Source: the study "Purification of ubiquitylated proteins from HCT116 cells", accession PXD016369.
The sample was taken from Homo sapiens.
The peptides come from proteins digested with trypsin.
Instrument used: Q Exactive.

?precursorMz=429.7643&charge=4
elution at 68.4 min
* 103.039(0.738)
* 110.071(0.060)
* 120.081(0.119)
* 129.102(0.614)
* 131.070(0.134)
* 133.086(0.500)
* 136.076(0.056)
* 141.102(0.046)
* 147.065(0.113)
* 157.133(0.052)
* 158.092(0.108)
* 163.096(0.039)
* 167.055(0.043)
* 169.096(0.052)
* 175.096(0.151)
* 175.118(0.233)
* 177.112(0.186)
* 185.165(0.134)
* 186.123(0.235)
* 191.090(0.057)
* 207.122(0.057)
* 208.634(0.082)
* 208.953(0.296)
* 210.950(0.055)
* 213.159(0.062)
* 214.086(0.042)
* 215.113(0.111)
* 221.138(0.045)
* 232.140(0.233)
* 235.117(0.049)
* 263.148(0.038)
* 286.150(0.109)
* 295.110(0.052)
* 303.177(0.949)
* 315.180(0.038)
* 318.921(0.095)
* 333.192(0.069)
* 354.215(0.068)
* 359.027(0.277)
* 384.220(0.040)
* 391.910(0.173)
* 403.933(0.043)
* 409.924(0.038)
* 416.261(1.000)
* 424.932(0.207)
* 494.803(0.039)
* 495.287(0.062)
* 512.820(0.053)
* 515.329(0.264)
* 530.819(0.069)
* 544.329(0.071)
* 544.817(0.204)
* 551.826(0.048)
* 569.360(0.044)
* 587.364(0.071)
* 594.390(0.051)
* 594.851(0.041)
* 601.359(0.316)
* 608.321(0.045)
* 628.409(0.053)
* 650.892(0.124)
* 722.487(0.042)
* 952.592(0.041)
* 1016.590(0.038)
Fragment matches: 175.118 [y1 +R], 232.140 [y2 +G], 303.177 [y3 +A], 416.261 [y4 +L], 208.634 [y4++], 515.329 [y5 +V], 628.409 [y6 +L], 186.123 [b2 +GK], 333.192 [b3 +F], 608.321 [b5 +M[Oxidation]K], 495.287 [b9++], 544.817 [b10++ +V], 601.359 [b11++ +L], 650.892 [b12++ +V], 158.092 [y1-NH3], 215.113 [y2-NH3], 286.150 [y3-NH3], 169.096 [b2-NH3], 315.180 [b3-H2O], 185.165 [int(VL-CO)], 213.159 [int(VL)], 295.110 [int(FM[Oxidation])], 120.081 [imm. F]
Leading candidate: GKFM[Oxidation]KPGKVVLVLAGR (firm)
Mods: oxidation on M4 | Monoisotopic mass: 1715.0280 Da | Precursor mass error: +0.0 ppm | Explained intensity: 49% | Bond coverage: 10 of 15 | Species: Homo sapiens | Stretches of unproven order: G1-K2, M4-K5, P6-V9